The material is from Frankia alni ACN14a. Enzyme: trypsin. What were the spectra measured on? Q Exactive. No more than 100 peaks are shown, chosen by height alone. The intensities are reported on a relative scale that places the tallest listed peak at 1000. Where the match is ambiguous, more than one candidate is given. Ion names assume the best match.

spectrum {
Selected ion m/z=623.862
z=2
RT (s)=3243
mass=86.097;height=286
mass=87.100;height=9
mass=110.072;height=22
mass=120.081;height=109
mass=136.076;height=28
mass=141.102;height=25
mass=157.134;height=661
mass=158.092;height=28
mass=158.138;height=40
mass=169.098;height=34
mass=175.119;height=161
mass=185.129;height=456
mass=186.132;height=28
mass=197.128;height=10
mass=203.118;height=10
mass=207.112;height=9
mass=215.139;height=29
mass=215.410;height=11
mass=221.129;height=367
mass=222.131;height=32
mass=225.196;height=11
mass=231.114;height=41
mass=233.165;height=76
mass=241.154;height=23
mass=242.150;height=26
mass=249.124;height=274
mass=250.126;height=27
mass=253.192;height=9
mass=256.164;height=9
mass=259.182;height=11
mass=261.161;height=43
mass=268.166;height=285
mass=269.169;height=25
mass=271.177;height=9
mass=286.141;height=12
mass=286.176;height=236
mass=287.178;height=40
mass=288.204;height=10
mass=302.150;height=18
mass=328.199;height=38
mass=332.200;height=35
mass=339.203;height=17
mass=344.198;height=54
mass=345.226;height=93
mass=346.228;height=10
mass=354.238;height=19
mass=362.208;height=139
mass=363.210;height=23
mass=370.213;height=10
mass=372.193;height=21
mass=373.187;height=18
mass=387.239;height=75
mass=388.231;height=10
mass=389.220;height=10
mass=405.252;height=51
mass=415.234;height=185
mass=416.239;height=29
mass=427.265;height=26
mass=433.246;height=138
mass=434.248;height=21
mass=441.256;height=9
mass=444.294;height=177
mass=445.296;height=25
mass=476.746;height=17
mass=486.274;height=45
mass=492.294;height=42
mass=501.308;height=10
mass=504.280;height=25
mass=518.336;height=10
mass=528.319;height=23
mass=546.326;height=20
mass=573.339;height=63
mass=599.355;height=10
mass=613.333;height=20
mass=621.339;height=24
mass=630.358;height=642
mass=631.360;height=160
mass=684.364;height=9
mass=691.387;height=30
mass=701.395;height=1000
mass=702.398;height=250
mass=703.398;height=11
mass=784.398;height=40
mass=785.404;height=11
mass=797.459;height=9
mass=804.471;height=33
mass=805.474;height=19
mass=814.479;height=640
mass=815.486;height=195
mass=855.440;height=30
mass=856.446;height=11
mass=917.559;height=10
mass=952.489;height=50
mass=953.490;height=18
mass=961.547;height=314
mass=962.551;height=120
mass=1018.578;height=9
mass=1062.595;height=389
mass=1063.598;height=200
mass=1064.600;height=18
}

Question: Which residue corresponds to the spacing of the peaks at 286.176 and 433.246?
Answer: They sit 147.070 apart, and that matches phenylalanine (F) (residue mass 147.068).

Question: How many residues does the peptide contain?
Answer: 12 residues in total.

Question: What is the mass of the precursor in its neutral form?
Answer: Result 1245.709 Da; calc: (m/z − 1.00728) × 2.

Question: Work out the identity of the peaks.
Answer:
701.395	y7+
157.134	a2+
630.358	y6+
814.479	y8+
185.129	b2+
1062.595	y10+
221.129	int TF-CO
961.547	y9+
86.097	Imm-L/I
268.166	b3-H2O+
249.124	int TF
702.398	y7+ 13C
286.176	b3+
1063.598	y10+ 13C
815.486	y8+ 13C
415.234	b4-H2O+
444.294	y4+
175.119	y1+
631.360	y6+ 13C
362.208	int ITF
433.246	b4+
962.551	y9+ 13C
120.081	Imm-F
345.226	y3+
233.165	int FL-CO
573.339	y5+
344.198	int ITF-H2O
405.252	a4+
261.161	int FL
231.114	int TF-H2O
158.138	a2+ 13C
287.178	b3+ 13C
328.199	y3-NH3+
222.131	int TF-CO 13C
215.139	int IT
416.239	b4-H2O+ 13C
186.132	b2+ 13C
158.092	y1-NH3+
250.126	int TF 13C
242.150	int LAG
427.265	y4-NH3+
445.296	y4+ 13C
269.169	b3-H2O+ 13C
528.319	b5-H2O+
363.210	int ITF 13C
434.248	b4+ 13C
613.333	y6-NH3+
546.326	b5+
1064.600	y10+ 13C2
286.141	int GEV
703.398	y7+ 13C2
346.228	y3+ 13C
389.220	int FLAG
288.204	y2+
518.336	a5+
197.128	int IT-H2O
599.355	b6-H2O+
684.364	y7-NH3+
797.459	y8-NH3+
87.100	Imm-L/I 13C
271.177	y2-NH3+

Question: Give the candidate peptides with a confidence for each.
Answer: AITFLAGEVGIR, probability 0.99
Likely also present: AIALHQGLLPAYEGIFR/3 at m/z 623.68, with b3+ 256.164, y4+ 492.294, y5+ 621.339, b7+ 691.387, y6+ 784.398, b8+ 804.471, y7+ 855.440, b9+ 917.559, y8+ 952.489